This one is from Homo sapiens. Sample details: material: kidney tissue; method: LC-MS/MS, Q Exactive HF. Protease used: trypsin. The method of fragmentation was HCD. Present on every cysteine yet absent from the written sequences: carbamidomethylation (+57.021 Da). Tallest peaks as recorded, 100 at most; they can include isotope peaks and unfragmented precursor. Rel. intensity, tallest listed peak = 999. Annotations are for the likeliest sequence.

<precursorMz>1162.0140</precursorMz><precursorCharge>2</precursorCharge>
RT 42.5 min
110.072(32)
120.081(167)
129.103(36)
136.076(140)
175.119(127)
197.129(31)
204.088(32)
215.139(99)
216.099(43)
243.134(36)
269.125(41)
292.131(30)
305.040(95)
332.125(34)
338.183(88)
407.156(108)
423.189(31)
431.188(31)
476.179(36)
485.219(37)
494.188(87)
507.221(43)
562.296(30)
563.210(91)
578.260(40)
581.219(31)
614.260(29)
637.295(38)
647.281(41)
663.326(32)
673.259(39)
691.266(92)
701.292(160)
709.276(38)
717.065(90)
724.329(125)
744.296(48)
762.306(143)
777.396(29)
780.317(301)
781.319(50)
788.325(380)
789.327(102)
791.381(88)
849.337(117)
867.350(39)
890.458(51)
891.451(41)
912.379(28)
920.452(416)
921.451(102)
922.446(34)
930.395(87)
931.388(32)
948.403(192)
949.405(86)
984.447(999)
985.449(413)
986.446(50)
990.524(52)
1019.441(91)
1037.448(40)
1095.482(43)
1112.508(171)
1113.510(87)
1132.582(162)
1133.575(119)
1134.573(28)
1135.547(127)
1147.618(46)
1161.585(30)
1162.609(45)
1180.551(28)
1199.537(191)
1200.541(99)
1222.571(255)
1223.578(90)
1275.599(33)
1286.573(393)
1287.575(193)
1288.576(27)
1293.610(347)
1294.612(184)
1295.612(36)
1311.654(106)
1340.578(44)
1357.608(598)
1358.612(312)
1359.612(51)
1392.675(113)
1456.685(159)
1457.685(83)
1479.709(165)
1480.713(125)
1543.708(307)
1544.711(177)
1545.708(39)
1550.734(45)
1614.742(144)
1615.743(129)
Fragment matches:
imm(F): 120.081
imm(Y): 136.076
y1: 175.119
int. PV: 197.129
int. SQ: 216.099
int. SFG: 292.131
b3-18: 332.125
y2: 338.183
b4: 407.156
b5-18: 476.179
y3: 485.219
b5: 494.188
b6-18: 563.210
b6: 581.219
y4: 614.260
y5-64: 637.295
b7-18: 691.266
y5: 701.292
b7: 709.276
y6-64: 724.329
b8-18: 762.306
b8: 780.317
b8 isotope: 781.319
y6: 788.325
y6 isotope: 789.327
b9-18: 849.337
b9: 867.350
y8-64: 920.452
y8-64 isotope: 921.451
y8-64 2nd isotope: 922.446
b10-18: 948.403
b10-18 isotope: 949.405
y8: 984.447
y8 isotope: 985.449
y8 2nd isotope: 986.446
b11-18: 1019.441
b11: 1037.448
y9-17: 1095.482
y9: 1112.508
y9 isotope: 1113.510
y10: 1199.537
y10 isotope: 1200.541
y11-64: 1222.571
y11-64 isotope: 1223.578
y11: 1286.573
y11 isotope: 1287.575
y11 2nd isotope: 1288.576
y12-64: 1293.610
y12-64 isotope: 1294.612
y12-64 2nd isotope: 1295.612
y12-17: 1340.578
y12: 1357.608
y12 isotope: 1358.612
y12 2nd isotope: 1359.612
y13-64: 1392.675
y13: 1456.685
y13 isotope: 1457.685
y14-64: 1479.709
y14-64 isotope: 1480.713
y14: 1543.708
y14 isotope: 1544.711
y14 2nd isotope: 1545.708
y15: 1614.742
y15 isotope: 1615.743
Top hit: DSFGSSQASVASSQPVSSEM[Oxidation]YR (confident)
Molecular formula: C95H147N27O39S; Calculated monoisotopic mass: 2322.0070 Da; Precursor error: +2.8 ppm; Share of listed intensity explained: 83%; Bonds covered: 17 of 21; From protein: Disabled homolog 2 (DAB2, P98082); Species: Homo sapiens; Precursor neutral mass: 2322.013 Da